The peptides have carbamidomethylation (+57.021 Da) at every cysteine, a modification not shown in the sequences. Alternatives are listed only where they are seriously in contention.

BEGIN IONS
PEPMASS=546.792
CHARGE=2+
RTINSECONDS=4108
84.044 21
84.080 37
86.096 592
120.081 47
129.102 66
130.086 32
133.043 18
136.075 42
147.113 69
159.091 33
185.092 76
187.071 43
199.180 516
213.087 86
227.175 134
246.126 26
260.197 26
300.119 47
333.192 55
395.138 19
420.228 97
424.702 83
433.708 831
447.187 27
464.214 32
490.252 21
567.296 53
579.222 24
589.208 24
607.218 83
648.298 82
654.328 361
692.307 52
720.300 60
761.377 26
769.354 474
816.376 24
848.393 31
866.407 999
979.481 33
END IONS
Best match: ILPDSFCLK - 99%
Chemical formula: C50H81N11O14S
Calculated mass: 1091.5685 Da
Explained intensity: 90%
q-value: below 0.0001
Precursor neutral mass: 1091.569 Da
Interpreted peaks: 84.08 (imm(K-NH3)), 86.10 (imm(L/I)), 120.08 (imm(F)), 129.10 (y1-H2O), 130.09 (y1-NH3), 133.04 (imm(C(cam))), 147.11 (y1), 185.09 (PD-CO internal), 199.18 (a2), 213.09 (PD internal), 227.18 (b2), 260.20 (y2), 300.12 (PDS internal), 395.14 (SFC internal), 420.23 (y3), 424.70 (y7-H2O(2+)), 433.71 (y7(2+)), 447.19 (PDSF internal), 490.25 (y8(2+)), 567.30 (y4), 607.22 (PDSFC internal), 654.33 (y5), 720.30 (PDSFCL internal), 769.35 (y6), 848.39 (y7-H2O), 866.41 (y7)

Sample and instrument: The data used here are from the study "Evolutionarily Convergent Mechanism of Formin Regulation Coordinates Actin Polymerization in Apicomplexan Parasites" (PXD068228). Sample source (organism): Toxoplasma gondii ME49. Sample conditions: strain: ME49; extract: in-gel tryptic digest. The peptides come from proteins digested with trypsin. Mass spectrometer used: Orbitrap Eclipse.